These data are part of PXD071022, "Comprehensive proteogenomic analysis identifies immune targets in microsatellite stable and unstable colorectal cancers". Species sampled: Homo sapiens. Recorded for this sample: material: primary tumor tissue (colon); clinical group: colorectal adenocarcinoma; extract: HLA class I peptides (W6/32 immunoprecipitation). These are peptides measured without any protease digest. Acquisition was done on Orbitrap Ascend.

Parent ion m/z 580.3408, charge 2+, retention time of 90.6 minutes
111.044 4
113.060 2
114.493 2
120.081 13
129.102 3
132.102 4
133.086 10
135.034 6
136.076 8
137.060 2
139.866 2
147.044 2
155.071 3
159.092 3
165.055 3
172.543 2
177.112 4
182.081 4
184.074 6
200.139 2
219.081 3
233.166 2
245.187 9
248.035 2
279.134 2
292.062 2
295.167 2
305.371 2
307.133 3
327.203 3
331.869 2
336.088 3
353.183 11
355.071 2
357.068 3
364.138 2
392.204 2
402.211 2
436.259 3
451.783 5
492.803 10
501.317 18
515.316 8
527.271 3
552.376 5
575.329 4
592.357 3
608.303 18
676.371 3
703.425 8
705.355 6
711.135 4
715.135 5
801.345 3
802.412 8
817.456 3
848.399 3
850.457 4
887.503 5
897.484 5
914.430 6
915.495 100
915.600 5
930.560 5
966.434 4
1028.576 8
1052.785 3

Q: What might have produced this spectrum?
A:
1) KSFSSAPPLIL, firm, 98%

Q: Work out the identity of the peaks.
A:
915.495 → b9
608.303 → b6
120.081 → immonium F
353.183 → b7^2
245.187 → y2
1028.576 → b10
802.412 → b8
705.355 → b7
887.503 → a9
897.484 → b9-18
552.376 → y5
132.102 → y1

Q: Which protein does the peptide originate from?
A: Protein AF-9 (MLLT3, P42568), residues 308 to 318.

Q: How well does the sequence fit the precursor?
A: Computed m/z 580.3397, giving +1.9 ppm error.

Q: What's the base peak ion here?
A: That peak, m/z 915.495, is b9: the first 9 residues (KSFSSAPPL), charge 1+.

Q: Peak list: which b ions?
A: b6, b7, b8, b9 and b10.